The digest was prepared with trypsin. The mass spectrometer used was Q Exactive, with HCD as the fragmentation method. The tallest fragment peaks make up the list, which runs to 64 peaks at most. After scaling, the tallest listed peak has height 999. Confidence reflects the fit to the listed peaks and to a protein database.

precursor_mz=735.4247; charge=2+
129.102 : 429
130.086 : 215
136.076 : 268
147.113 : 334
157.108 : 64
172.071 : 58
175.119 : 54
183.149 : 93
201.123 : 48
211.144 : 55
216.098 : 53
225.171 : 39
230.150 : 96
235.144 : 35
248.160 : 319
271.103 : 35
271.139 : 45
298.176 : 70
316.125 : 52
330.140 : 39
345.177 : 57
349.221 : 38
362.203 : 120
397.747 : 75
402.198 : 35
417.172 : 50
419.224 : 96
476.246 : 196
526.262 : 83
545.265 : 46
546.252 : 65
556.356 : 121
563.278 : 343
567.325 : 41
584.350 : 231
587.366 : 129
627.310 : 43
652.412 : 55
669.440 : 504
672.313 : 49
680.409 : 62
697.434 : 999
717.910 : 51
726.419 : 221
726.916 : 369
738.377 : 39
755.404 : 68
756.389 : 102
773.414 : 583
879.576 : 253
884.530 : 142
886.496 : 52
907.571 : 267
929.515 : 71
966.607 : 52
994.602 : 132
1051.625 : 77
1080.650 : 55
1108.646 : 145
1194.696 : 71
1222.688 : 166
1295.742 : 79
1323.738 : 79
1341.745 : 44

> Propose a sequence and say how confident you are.
RIGASVIPISGGNTK, 99%

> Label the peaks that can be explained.
y1-H2O (129.102); y1-NH3 (130.086); y1 (147.113); internal GN (172.071); internal IP-CO (183.149); internal IS (201.123); internal IP (211.144); internal NT (216.098); y2-H2O (230.150); y2 (248.160); internal PIS (298.176); internal SGGN (316.125); internal GGNT (330.140); y3-NH3 (345.177); b7++ (349.221); y3 (362.203); b8++ (397.747); y4-NH3 (402.198); y4 (419.224); y5 (476.246); internal PISGGN (526.262); y6-H2O (545.265); y6-NH3 (546.252); a6 (556.356); y6 (563.278); b6-NH3 (567.325); b6 (584.350); a7 (669.440); b7-NH3 (680.409); b7 (697.434); precursor-H2O++ (726.419); precursor-NH3++ (726.916); y8-H2O (755.404); y8-NH3 (756.389); y8 (773.414); a9 (879.576); y9 (886.496); b9 (907.571); a10 (966.607); b10 (994.602); b11 (1051.625); a12 (1080.650); b12 (1108.646); a13 (1194.696); b13 (1222.688); a14 (1295.742); b14 (1323.738)

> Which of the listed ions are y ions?
y1, y2, y3, y4, y5, y6, y8 and y9.

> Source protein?
Phenylacetate-coenzyme A ligase (Cthe_0615, A3DD21, Acetivibrio thermocellus), residues 151 to 165.

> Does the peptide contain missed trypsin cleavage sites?
1 missed: after R1.

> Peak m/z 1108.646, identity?
The identity of the m/z 1108.646 peak is b12: the first 12 residues (RIGASVIPISGG), charge 1+.